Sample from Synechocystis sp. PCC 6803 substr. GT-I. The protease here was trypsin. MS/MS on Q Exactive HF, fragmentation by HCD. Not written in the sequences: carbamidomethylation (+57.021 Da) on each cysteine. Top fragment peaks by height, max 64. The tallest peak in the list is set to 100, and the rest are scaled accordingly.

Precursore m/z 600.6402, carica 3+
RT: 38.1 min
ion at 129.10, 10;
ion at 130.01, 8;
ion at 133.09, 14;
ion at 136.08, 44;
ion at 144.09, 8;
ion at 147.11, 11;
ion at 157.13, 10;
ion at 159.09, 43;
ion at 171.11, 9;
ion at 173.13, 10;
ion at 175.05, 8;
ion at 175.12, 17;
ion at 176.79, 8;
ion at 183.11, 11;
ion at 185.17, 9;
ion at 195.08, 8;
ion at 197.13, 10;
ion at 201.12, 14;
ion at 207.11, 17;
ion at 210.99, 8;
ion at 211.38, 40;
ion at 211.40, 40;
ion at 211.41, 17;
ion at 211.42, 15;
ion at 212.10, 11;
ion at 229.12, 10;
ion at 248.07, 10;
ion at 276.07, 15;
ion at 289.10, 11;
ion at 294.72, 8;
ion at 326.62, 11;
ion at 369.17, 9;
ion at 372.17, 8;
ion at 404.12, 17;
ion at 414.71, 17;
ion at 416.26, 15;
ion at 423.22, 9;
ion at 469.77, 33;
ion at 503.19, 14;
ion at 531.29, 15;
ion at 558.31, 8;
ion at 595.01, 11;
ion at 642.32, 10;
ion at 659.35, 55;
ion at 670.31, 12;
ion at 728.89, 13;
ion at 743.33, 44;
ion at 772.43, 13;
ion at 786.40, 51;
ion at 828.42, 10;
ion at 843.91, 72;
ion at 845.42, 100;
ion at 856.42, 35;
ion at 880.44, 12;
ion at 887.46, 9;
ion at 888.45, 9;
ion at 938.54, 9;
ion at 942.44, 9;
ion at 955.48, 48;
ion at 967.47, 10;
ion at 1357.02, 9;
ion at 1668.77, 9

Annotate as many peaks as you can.
159.09 is imm W, 175.12 is y1, 201.12 is a2, 229.12 is b2, 372.17 is b6^2, 416.26 is y3, 423.22 is y6^2, 531.29 is y4, 642.32 is y5-NH3, 659.35 is y5, 728.89 is y11^2, 743.33 is b6, 786.40 is y12^2, 828.42 is a7, 843.91 is y13^2, 845.42 is y6, 856.42 is b7, 955.48 is b8

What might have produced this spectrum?
IDDDRQIVWQDQIR (firm, 99%)

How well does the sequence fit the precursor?
The m/z calculates to 600.6393, so the error is +1.4 ppm.